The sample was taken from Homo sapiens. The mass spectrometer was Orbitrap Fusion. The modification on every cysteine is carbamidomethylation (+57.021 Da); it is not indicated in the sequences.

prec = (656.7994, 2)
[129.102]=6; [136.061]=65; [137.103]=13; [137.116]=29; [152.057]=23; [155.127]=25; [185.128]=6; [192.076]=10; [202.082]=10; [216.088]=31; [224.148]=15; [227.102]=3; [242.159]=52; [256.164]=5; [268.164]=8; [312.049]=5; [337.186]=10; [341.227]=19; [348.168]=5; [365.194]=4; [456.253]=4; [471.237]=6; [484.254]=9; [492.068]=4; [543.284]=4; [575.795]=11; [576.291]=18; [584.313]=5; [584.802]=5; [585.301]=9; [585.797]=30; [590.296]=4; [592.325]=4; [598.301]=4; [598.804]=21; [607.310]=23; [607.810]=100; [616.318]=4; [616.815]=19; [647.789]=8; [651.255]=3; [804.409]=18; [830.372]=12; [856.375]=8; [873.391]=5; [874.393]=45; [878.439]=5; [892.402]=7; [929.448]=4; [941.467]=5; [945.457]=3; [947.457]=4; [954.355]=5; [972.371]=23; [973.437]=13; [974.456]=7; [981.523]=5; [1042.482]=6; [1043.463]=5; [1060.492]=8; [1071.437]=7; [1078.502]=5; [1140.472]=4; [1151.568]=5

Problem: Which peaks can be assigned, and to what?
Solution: 607.81 is precursor-H3PO4(2+), 242.16 is y2, 874.39 is b8-H3PO4, 137.12 is y1-H2O, 155.13 is y1, 972.37 is b8, 341.23 is y3, 224.15 is y2-H2O, 337.19 is b3-H3PO4, 484.25 is b4-H3PO4, 647.79 is precursor-H2O(2+), 1060.49 is b10-H3PO4, 268.16 is b2, 1071.44 is b9, 954.36 is b8-H2O, 878.44 is y8, 456.25 is y4, 543.28 is y5, 947.46 is y9-H3PO4, 651.26 is b5-H2O

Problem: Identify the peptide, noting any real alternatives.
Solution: R(+10.01)TS(+79.97)FSTSDVSK(+8.01)
Reliability: 95%